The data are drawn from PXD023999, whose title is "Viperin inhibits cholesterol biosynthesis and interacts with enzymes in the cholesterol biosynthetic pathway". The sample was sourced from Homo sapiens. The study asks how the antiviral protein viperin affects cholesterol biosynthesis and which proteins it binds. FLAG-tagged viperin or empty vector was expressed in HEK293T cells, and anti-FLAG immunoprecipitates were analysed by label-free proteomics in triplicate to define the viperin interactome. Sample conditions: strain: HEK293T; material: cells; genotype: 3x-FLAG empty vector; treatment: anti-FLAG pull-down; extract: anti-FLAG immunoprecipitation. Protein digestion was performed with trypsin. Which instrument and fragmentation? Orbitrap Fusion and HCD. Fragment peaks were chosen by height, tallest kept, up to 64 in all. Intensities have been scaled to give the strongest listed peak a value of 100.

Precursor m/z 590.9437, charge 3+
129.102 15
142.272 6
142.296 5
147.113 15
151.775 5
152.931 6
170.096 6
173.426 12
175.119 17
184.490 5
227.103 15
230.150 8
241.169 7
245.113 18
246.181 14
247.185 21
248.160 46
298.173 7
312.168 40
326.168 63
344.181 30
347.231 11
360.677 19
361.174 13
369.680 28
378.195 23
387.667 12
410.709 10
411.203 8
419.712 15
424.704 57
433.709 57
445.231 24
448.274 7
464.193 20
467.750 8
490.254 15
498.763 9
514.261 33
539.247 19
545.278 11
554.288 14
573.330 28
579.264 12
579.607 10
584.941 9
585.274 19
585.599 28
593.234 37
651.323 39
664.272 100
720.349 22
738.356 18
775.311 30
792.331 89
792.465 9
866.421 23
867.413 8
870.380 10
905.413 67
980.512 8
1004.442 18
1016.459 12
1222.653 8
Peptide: LREDHSQLQAEC(+57.02)ER (0.99)
PTMs: carbamidomethylation on C12
Precursor error: -1.3 ppm
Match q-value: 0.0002
Source protein: Mitotic spindle assembly checkpoint protein MAD1 (MAD1L1, Q9Y6D9)
Measured neutral mass: 1769.809 Da
Order taken from the database: L1-D4, C12-E13
What each peak is:
664.272: y5
792.331: y6
905.413: y7
326.168: b5^2
433.709: b7^2
424.704: b7-H2O^2
651.323: b5
593.234: y4
514.261: b4
775.311: y6-NH3
369.680: b6^2
866.421: b7
720.349: b6-H2O
464.193: y3
360.677: b6-H2O^2
585.274: p-NH3^3
738.356: b6
175.119: y1
490.254: b8^2
554.288: b9^2
1016.459: y8-NH3
387.667: y6-H2O^2
545.278: b9-H2O^2
584.941: p-H2O^3